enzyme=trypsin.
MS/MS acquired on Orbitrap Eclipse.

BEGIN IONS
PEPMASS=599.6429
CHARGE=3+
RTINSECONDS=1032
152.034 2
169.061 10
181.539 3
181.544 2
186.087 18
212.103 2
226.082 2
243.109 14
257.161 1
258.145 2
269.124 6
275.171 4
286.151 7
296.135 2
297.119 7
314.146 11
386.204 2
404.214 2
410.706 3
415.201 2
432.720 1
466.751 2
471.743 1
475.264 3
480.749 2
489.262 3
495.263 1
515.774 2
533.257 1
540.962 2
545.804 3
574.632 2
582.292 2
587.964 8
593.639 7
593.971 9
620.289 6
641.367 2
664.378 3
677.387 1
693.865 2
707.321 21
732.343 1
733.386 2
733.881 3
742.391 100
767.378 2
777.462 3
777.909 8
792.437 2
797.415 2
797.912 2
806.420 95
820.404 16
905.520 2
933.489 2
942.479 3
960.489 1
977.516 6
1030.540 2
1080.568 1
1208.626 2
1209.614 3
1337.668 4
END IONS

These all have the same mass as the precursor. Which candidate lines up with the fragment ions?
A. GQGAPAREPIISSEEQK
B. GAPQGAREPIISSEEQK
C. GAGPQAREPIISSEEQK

Answer: A, GQGAPAREPIISSEEQK. Matching the b and y ions to the spectrum gives 22 for A, 16 for B and 18 for C.

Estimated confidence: 0.99
Fragment annotation:
169.061 → b2-17
186.087 → b2
226.082 → b3-17
243.109 → b3
257.161 → y2-18
258.145 → y2-17
275.171 → y2
286.151 → a4
296.135 → b4-18
297.119 → b4-17
314.146 → b4
386.204 → y3-18
404.214 → y3
410.706 → y7^2
432.720 → b9^2
480.749 → b10-17^2
489.262 → b10^2
515.774 → y9^2
533.257 → y4
545.804 → b11^2
593.639 → p-18^3
593.971 → p-17^3
620.289 → y5
664.378 → PAREPI internal
693.865 → y12^2
707.321 → y6
733.386 → y13-18^2
733.881 → y13-17^2
742.391 → y13^2
767.378 → b8
777.909 → y14^2
797.415 → y15-18^2
797.912 → y15-17^2
806.420 → y15^2
820.404 → y7
933.489 → y8
960.489 → b10-17
977.516 → b10
1030.540 → y9